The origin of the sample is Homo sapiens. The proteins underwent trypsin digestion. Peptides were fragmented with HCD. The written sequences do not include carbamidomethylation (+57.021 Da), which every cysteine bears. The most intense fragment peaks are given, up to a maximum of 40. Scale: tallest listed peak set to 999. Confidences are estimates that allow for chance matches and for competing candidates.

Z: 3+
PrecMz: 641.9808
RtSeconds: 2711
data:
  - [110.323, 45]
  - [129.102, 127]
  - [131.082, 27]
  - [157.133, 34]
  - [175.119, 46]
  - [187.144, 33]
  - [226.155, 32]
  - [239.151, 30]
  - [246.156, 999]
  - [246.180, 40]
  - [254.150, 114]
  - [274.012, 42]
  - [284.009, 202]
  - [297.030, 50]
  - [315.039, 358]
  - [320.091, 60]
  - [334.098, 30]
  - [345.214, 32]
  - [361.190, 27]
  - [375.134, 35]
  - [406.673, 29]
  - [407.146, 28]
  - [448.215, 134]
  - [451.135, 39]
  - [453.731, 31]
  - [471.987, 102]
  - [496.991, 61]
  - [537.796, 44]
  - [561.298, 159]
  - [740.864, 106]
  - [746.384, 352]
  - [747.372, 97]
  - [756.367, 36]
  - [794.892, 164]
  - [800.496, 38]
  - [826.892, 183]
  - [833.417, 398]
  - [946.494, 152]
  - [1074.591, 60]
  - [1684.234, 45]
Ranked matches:
1. GTIGDM[Oxidation]MQKLSGQLSDAR (65%)
2. GTIGDMM[Oxidation]QKLSGQLSDAR (35%)
The peaks do not settle the modification site.
Measured neutral mass: 1922.921 Da
Labelled peaks for the leading candidate: 131.082 a(2) | 175.119 y(1) | 246.156 y(2) | 254.150 b(3)-H2O | 320.091 internal-GDM[Oxidation] | 361.190 y(3) | 448.215 y(4) | 451.135 internal-GDM[Oxidation]M | 537.796 y(10)²⁺ | 561.298 y(5) | 740.864 y(13)²⁺ | 746.384 y(7) | 794.892 y(15)-CH4SO²⁺ | 826.892 y(15)²⁺ | 833.417 y(8) | 946.494 y(9) | 1074.591 y(10)